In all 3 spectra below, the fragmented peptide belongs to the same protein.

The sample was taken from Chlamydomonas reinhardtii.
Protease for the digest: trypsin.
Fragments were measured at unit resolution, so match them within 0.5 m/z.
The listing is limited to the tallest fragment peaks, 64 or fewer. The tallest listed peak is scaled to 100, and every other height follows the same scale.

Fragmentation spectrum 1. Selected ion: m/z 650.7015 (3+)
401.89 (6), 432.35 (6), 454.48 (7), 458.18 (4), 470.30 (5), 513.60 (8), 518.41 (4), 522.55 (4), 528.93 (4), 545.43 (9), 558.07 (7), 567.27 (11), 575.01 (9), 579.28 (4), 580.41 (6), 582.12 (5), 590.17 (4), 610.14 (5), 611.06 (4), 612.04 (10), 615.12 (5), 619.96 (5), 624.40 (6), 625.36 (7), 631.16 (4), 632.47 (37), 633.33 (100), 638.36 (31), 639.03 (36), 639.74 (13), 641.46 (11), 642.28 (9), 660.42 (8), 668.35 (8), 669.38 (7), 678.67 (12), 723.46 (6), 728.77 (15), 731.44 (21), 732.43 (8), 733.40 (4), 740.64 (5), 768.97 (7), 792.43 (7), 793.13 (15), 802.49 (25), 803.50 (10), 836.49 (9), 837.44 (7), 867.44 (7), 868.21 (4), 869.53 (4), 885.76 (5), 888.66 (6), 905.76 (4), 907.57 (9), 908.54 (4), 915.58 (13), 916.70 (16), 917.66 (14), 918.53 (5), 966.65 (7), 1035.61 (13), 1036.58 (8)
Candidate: [-17.0265]-QAAIKDLLAQLAADIKER, near certain
Annotated peaks:
432.35 → y3
454.48 → b9 2+
518.41 → b10 2+
545.43 → y4
575.01 → b11 2+
660.42 → y5
723.46 → b7
728.77 → y13 2+
731.44 → y6
732.43 → y6 iso1
802.49 → y7
803.50 → y7 iso1
836.49 → b8
888.66 → b17 2+
907.57 → b9
908.54 → b9 iso1
915.58 → y8
1035.61 → b10
1036.58 → b10 iso1

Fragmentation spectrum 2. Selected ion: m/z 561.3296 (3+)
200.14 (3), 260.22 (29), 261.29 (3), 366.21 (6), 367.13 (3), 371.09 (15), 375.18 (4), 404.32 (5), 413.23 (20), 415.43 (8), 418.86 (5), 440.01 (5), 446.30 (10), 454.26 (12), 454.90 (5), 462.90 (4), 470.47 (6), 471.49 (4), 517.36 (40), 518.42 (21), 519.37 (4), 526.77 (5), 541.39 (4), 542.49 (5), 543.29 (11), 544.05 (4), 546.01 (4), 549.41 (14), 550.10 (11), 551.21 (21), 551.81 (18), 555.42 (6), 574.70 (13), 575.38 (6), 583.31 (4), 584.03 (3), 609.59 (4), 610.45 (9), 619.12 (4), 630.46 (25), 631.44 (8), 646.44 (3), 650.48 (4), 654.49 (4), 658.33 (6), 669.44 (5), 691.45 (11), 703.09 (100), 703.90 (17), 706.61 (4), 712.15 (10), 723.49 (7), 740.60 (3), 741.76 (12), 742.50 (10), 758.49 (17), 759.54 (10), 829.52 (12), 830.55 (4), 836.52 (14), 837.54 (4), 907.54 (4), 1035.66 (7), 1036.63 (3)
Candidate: QAAIKDLLAQLAADIK, near certain
Annotated peaks:
200.14 → b2
260.22 → y2
366.21 → b4-H2O
375.18 → y3
415.43 → y8 2+
446.30 → y4
454.26 → b9-NH3 2+ or b9-H2O 2+
517.36 → y5
526.77 → b10 2+
583.31 → b11 2+
619.12 → b12 2+
630.46 → y6
631.44 → y6 iso1
654.49 → b13 2+
703.09 → b14-H2O 2+
706.61 → y13 2+
712.15 → b14 2+
723.49 → b7-NH3
758.49 → y7
759.54 → y7 iso1
829.52 → y8
830.55 → y8 iso1
836.52 → b8-NH3
837.54 → b8-NH3 iso1
907.54 → b9-NH3
1035.66 → b10-NH3
1036.63 → b10-NH3 iso1

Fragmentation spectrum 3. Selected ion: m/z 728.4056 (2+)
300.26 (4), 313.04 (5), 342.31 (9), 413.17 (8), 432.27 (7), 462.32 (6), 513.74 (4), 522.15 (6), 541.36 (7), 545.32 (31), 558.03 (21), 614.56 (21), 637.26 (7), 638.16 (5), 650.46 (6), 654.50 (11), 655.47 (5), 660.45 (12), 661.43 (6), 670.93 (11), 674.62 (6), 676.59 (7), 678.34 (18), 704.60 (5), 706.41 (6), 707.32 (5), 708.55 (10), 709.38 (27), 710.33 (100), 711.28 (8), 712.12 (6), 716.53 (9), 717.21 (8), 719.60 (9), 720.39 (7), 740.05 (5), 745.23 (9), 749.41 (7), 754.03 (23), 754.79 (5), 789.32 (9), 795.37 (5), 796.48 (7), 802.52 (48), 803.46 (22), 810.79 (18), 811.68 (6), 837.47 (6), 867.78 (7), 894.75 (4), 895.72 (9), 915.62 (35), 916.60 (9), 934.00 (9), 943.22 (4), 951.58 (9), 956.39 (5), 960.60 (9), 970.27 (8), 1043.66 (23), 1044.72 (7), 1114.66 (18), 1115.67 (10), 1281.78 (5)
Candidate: DLLAQLAADIKER, near certain
Annotated peaks:
342.31 → b3
413.17 → b4
432.27 → y3
541.36 → b5
545.32 → y4
558.03 → y10 2+
614.56 → y11 2+
654.50 → b6
655.47 → b6 iso1
660.45 → y5
661.43 → y5 iso1
670.93 → y12 2+
708.55 → b7-NH3
719.60 → precursor-H2O 2+
796.48 → b8
802.52 → y7
803.46 → y7 iso1
915.62 → y8
916.60 → y8 iso1
1043.66 → y9
1044.72 → y9 iso1
1114.66 → y10
1115.67 → y10 iso1
1281.78 → b12

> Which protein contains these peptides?
Plastid lipid-associated protein/fibrillin conserved domain-containing protein (CHLRE_07g325736v5, A0A2K3DJF7).

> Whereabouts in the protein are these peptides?
QAAIKDLLAQLAADIK (425-440), QAAIKDLLAQLAADIKER (425-442), DLLAQLAADIKER (430-442).

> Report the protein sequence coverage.
They account for 18 of the protein's 530 residues (3%).